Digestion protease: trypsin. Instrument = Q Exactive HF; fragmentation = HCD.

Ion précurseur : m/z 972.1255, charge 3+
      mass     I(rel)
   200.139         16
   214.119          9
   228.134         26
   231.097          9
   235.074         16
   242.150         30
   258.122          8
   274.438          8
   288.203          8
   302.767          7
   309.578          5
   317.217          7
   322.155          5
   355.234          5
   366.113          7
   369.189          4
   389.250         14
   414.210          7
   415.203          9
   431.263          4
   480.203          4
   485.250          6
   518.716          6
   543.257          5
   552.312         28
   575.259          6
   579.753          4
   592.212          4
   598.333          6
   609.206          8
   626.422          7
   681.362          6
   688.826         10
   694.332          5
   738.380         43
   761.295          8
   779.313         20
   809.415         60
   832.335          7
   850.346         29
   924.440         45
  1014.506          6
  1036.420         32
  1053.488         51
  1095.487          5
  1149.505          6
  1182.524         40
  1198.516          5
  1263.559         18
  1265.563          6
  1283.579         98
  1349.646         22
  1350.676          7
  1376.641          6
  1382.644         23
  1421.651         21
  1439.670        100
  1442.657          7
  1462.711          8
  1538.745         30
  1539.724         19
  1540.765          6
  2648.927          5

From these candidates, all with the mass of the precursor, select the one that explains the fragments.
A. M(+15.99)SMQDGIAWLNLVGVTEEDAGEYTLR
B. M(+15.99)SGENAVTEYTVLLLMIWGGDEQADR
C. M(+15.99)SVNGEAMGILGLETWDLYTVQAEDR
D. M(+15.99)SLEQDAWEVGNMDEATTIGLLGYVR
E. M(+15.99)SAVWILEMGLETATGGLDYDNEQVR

The answer is A, M(+15.99)SMQDGIAWLNLVGVTEEDAGEYTLR.

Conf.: confident, 98%
Fragment matches: 200.139 (int. LN-CO); 228.134 (int. LN); 231.097 (int. TE); 235.074 (b(2)); 242.150 (int. GIA); 258.122 (int. AW); 288.203 (y(2)); 366.113 (b(3)); 389.250 (y(3)); 485.250 (int. AWLN); 552.312 (y(4)); 609.206 (b(5)); 681.362 (y(5)); 738.380 (y(6)); 761.295 (b(7)-H2O); 779.313 (b(7)); 809.415 (y(7)); 832.335 (b(8)-H2O); 850.346 (b(8)); 924.440 (y(8)); 1036.420 (b(9)); 1053.488 (y(9)); 1149.505 (b(10)); 1182.524 (y(10)); 1263.559 (b(11)); 1265.563 (y(11)-H2O); 1283.579 (y(11)); 1376.641 (b(12)); 1382.644 (y(12)); 1421.651 (y(13)-H2O); 1439.670 (y(13)); 1538.745 (y(14))